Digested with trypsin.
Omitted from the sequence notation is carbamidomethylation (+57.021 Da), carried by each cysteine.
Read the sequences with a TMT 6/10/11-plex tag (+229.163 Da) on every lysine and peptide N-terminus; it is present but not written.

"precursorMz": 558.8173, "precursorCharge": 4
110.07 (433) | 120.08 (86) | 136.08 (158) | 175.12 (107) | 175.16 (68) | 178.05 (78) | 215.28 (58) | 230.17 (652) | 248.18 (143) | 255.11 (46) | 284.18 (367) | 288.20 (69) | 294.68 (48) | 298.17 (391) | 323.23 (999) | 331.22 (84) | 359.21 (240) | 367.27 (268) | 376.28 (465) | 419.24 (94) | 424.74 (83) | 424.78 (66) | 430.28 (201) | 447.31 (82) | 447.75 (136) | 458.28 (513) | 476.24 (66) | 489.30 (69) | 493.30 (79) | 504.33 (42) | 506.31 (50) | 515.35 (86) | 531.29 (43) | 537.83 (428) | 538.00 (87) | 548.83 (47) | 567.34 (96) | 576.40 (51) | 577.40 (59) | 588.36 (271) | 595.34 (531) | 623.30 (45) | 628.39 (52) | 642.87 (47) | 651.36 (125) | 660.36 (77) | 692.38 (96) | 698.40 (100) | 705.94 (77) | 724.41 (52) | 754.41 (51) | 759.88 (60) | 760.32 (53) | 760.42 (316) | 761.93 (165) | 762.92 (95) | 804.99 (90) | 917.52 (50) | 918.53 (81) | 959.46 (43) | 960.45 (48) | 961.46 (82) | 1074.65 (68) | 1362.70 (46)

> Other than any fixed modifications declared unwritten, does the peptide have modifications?
No, none to report.

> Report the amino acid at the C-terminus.
K = lysine.

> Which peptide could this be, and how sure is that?
EVHIEGYTPEDKK
How sure: very strong
Could also be: none in contention

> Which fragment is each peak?
immonium H = 110.07, immonium Y = 136.08, intact tag = 230.17, b3++ = 298.17, a1+ = 331.22, b1+ = 359.21, y2++ = 367.27, y1+ = 376.28, b5++ = 419.24, y3++ = 424.78, a2+ = 430.28, b6++ = 447.75, b2+ = 458.28, y4++ = 489.30, y5++ = 537.83, a3+ = 567.34, y6++ = 588.36, b3+ = 595.34, y8++ = 698.40, y9-NH3++ = 754.41, y9++ = 762.92, y5+ = 1074.65

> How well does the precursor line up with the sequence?
Computed m/z 558.8174, giving -0.2 ppm error.

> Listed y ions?
y1, y2, y3, y4, y5, y6, y8 and y9.

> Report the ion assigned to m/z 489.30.
The peak at m/z 489.30 comes from y4++, that is, the last 4 residues (EDKK), charge 2+.